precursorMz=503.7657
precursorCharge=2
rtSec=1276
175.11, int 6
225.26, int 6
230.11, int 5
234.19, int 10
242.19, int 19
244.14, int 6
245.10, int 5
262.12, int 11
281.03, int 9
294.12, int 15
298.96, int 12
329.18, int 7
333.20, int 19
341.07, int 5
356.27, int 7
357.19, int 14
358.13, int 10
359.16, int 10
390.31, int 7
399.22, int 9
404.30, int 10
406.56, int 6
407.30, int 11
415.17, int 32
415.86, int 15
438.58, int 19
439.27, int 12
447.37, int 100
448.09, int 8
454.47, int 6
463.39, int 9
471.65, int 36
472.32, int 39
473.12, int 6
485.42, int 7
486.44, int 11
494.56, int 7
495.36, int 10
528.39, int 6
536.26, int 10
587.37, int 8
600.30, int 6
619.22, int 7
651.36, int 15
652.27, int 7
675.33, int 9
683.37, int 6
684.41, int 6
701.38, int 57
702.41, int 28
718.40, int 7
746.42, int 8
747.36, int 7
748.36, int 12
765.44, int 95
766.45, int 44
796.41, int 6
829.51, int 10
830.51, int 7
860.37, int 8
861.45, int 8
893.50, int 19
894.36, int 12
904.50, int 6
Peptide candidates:
* IKNDELM[+15.9949]K [99%]
Modified residues: oxidation on M7
Calculated monoisotopic mass: 1005.5165 Da
Precursor mass error: +0.4 ppm
Order not shown by the fragments: none
Labelled peaks: 447.37 -> y7^2+, 765.44 -> y6, 766.45 -> y6 iso1, 893.50 -> y7, 242.19 -> b2, 651.36 -> y5, 294.12 -> y2, 748.36 -> y6-NH3, 894.36 -> y7 iso1, 407.30 -> y3, 536.26 -> y4, 860.37 -> b7, 652.27 -> y5 iso1, 356.27 -> b3, 390.31 -> y3-NH3, 600.30 -> b5, 225.26 -> b2-NH3

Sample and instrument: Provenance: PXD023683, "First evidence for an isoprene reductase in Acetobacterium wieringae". Proteins were proteolysed with trypsin. How were the spectra acquired? On Orbitrap Fusion Lumos, using HCD. Expect fragment mass errors of up to 0.5 m/z.